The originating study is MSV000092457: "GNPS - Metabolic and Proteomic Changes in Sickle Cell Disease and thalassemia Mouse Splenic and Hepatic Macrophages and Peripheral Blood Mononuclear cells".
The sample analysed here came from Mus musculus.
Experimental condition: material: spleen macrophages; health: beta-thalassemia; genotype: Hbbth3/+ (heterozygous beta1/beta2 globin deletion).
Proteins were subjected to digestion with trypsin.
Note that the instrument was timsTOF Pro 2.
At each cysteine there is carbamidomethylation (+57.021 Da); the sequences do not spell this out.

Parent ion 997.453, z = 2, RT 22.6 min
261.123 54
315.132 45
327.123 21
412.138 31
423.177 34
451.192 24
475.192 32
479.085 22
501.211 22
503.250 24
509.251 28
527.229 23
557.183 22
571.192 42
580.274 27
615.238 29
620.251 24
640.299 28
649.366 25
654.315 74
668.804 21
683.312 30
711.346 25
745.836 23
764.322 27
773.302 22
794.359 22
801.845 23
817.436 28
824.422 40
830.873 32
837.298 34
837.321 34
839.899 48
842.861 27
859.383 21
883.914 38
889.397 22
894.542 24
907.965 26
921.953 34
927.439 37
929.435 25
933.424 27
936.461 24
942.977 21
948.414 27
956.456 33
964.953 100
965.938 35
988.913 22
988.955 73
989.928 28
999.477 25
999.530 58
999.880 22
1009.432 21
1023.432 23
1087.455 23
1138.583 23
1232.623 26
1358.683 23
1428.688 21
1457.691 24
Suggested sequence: EANNCSSPAGVLVDAM[Oxidation]SQK (60%)
Precursor neutral mass: 1992.891 Da
Annotation: 315.13 = b3, 571.19 = b5-18, 580.27 = y5, 794.36 = y7, 988.96 = parent-17^2, 1087.46 = b11